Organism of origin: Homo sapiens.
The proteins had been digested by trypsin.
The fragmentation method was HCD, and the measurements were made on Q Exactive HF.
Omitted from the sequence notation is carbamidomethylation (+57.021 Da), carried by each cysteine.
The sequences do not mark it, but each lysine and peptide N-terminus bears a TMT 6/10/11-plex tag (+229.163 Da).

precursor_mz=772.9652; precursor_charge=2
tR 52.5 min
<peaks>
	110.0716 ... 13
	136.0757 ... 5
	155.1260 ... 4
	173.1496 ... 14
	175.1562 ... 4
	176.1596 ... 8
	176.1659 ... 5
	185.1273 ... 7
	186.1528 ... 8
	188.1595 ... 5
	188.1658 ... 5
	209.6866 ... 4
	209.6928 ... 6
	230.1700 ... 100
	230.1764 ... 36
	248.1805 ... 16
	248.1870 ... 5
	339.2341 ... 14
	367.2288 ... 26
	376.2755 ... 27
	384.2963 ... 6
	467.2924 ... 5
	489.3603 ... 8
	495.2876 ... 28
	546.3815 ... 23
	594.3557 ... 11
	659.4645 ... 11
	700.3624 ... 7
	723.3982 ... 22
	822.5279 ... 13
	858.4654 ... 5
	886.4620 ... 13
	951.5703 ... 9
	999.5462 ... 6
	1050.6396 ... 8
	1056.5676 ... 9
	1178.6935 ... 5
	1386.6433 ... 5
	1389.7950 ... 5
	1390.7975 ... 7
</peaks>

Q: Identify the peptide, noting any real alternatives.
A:
1) HQVEYLGLK | confident

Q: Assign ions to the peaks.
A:
whole tag: 230.1700
b2: 495.2876
y1: 376.2755
b1: 367.2288
y3: 546.3815
b4: 723.3982
a1: 339.2341
b5: 886.4620
H immonium: 110.0716
y5: 822.5279
b3: 594.3557
y4: 659.4645
y6: 951.5703
b7: 1056.5676
y7: 1050.6396
y2: 489.3603
b6: 999.5462
a2: 467.2924
a5: 858.4654
y8: 1178.6935
Y immonium: 136.0757

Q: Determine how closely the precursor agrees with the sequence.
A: Compared with the calculated m/z (772.9637), the error amounts to +2.0 ppm.